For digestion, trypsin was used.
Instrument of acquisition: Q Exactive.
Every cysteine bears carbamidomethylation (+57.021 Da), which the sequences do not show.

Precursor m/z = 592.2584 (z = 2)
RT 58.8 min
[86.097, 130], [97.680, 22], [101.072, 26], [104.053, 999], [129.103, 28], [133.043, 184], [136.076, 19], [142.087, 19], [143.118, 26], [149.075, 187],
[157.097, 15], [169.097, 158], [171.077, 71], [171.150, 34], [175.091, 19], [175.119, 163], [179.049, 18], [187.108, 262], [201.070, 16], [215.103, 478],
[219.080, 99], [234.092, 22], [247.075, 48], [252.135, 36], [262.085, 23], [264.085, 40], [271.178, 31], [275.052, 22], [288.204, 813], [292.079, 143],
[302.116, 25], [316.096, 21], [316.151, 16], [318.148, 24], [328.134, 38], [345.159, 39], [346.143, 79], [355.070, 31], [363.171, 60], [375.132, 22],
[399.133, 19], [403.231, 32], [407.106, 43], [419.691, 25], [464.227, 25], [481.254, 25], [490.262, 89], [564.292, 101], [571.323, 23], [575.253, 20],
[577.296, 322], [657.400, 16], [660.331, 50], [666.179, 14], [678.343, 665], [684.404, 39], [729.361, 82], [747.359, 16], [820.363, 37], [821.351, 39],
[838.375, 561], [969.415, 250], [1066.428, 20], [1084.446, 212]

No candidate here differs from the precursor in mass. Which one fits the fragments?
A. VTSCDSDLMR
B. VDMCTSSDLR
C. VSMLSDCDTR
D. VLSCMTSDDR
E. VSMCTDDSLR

Final answer: B, VDMCTSSDLR.

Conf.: 99%
Peaks accounted for: 104.053 = Imm-M | 288.204 = y2 | 678.343 = y6 | 838.375 = y7 | 215.103 = b2 | 577.296 = y5 | 187.108 = a2 | 969.415 = y8 | 1084.446 = y9 | 133.043 = Imm-C(cam) | 175.119 = y1 | 292.079 = internal MC | 86.097 = Imm-L/I | 219.080 = internal DM-CO | 490.262 = y4 | 346.143 = b3 | 660.331 = y6-H2O | 247.075 = internal DM | 407.106 = internal DMC | 264.085 = internal MC-CO | 821.351 = y7-NH3 | 328.134 = b3-H2O | 820.363 = y7-H2O | 403.231 = y3 | 271.178 = y2-NH3 | 419.691 = y7(2+) | 318.148 = a3 | 262.085 = internal CT | 234.092 = internal CT-CO | 1066.428 = y9-H2O | 316.151 = internal SDL